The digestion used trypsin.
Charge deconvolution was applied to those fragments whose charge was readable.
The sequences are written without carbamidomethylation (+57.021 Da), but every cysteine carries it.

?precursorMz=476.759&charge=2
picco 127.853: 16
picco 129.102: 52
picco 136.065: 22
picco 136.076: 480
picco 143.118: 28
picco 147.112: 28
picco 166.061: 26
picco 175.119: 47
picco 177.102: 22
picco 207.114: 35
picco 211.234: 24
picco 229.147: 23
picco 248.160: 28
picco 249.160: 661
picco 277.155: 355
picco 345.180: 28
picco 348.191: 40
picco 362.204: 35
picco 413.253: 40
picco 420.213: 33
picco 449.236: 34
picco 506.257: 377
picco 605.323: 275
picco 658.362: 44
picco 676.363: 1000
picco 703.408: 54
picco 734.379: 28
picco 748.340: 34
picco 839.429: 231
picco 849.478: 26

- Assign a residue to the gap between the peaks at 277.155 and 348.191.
  The distance between the peaks is 71.036, which fits the residue mass of alanine (A), 71.037.

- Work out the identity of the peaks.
  147.112	y_1+
248.160	y_2+
362.204	y_3+
449.236	y_4+
506.257	y_5+
605.323	y_6+
676.363	y_7+
839.429	y_8+
420.213	y_8++
277.155	b_2+
348.191	b_3+
129.102	y_1-H2O+
345.180	y_3-NH3+
658.362	y_7-H2O+
249.160	a_2+
136.076	Y immonium

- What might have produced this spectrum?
  #1 LYAVGSNTK, probability 99%

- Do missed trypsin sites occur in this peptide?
  There are none.

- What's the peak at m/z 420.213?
  The signal at m/z 420.213 corresponds to y_8++, namely the last 8 residues (YAVGSNTK), charge 2+.